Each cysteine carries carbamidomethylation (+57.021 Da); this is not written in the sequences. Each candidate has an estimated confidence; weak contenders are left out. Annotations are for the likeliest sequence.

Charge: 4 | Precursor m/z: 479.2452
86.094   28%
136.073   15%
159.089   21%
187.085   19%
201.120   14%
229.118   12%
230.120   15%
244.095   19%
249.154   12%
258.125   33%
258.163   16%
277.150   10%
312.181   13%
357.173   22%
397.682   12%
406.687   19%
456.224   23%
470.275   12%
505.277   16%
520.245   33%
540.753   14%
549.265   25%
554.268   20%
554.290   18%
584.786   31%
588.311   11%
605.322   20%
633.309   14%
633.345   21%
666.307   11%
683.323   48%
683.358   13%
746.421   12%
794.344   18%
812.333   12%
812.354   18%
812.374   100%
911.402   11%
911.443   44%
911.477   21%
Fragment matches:
y2 +HR 312.18
y4 +NQ 554.29
y5 +E 683.32
y6 +E 812.37
y6++ 406.69
y7 +V 911.44
y7++ 456.22
y8++ +W 549.27
y9++ +A 584.79
b4 520.25
b6 +LL 746.42
y5-NH3 666.31
y6-H2O++ 397.68
y8-NH3++ 540.75
internal DL 229.12
internal QD 244.10
internal AW 258.13
Putative peptide: YLQDLLAWVEENQHR - 0.99
PTMs: none
Chemical formula: C86H128N24O26
Calculated mass: 1912.9432 Da
Precursor mass error: +4.5 ppm
Intensity explained: 55%
Backbone bonds with an ion: 8 of 14
Protein match: Plectin (PLEC, Q15149)
Species: Homo sapiens
Neutral mass: 1912.952 Da
Order taken from the database: Y1-D4, N12-Q13, H14-R15

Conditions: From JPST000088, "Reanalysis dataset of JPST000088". Sample origin: Homo sapiens. Cleaved with trypsin. Note that the instrument was TripleTOF 5600.